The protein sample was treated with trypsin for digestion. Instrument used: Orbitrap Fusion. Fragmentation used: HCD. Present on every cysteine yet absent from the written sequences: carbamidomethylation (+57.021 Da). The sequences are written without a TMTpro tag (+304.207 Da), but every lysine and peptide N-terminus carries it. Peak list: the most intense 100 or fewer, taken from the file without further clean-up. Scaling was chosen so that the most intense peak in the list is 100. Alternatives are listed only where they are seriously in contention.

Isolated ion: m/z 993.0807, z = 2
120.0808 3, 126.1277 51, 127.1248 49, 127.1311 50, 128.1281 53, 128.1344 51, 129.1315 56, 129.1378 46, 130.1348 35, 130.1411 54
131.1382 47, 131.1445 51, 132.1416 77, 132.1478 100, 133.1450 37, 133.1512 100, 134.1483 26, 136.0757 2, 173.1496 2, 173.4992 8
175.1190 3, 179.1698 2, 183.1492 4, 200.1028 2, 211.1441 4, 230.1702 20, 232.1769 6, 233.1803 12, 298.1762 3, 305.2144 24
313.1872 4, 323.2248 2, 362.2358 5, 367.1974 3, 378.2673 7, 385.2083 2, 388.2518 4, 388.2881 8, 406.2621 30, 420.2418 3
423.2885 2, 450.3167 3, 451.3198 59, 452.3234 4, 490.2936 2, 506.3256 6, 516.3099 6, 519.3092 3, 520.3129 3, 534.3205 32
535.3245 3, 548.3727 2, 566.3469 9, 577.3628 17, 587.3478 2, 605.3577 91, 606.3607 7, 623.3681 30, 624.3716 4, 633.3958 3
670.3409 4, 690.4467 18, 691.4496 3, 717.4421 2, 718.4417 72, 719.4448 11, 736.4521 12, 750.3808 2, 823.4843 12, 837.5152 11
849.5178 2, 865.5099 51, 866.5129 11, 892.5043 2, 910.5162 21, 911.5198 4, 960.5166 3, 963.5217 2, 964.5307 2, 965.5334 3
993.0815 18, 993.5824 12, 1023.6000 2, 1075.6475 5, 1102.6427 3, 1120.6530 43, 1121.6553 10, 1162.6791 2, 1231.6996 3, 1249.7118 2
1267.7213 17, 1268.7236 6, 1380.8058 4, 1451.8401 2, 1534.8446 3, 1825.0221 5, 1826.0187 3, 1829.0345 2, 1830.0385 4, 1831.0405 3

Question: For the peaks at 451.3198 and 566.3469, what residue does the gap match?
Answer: gap=115.0271; residue=aspartate (D); residue mass=115.0269

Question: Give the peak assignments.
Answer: y(1) +K = 451.3198, y(2) +D = 566.3469, y(3) +G = 623.3681, y(4) +L = 736.4521, y(5) +S = 823.4843, y(6) +S = 910.5162, y(7) +I = 1023.6000, y(8) +P = 1120.6530, y(9) +F = 1267.7213, y(10) +I = 1380.8058, y(11) +A = 1451.8401, b(1) +T = 406.2621, b(2) +Q = 534.3205, b(3) +A = 605.3577, b(4) +I = 718.4417, b(5) +F = 865.5099, b(7) +PI = 1075.6475, b(8) +S = 1162.6791, b(9) +S = 1249.7118, b(12) +LGD = 1534.8446, y(6)-H2O = 892.5043, y(8)-H2O = 1102.6427, b(2)-H2O = 516.3099, b(3)-H2O = 587.3478, b(9)-H2O = 1231.6996, a(1) = 378.2673, a(2) = 506.3256, a(3) = 577.3628, a(4) = 690.4467, a(5) = 837.5152, precursor++ = 993.0815, internal PI-CO = 183.1492, internal QA = 200.1028, internal PI = 211.1441, internal PIS = 298.1762, internal QAI = 313.1872, internal PISS = 385.2083, immonium F = 120.0808, tag ion = 305.2144, tag reporter = 126.1277, tag reporter = 127.1248, tag reporter = 127.1311, tag reporter = 128.1281, tag reporter = 128.1344, tag reporter = 129.1315, tag reporter = 129.1378, tag reporter = 130.1348, tag reporter = 130.1411, tag reporter = 131.1382, tag reporter = 131.1445, tag reporter = 132.1416, tag reporter = 132.1478, tag reporter = 133.1450, tag reporter = 133.1512, tag reporter = 134.1483, y(1) iso1 = 452.3234, b(2) iso1 = 535.3245, b(3) iso1 = 606.3607, y(3) iso1 = 624.3716, a(4) iso1 = 691.4496, b(4) iso1 = 719.4448, b(5) iso1 = 866.5129, y(6) iso1 = 911.5198, precursor++ iso1 = 993.5824, y(8) iso1 = 1121.6553, y(9) iso1 = 1268.7236

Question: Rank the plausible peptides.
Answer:
1. TQAIFPISSLGDK, probability 99%

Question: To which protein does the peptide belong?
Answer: Protein 4.2 (Epb42, A6HPL9), residues 75 to 87.

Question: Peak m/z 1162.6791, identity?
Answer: m/z 1162.6791, ion b(8), the first 8 residues (TQAIFPIS), charge 1+.

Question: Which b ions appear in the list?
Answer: b1, b2, b3, b4, b5, b7, b8, b9 and b12.

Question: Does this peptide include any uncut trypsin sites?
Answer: None were missed.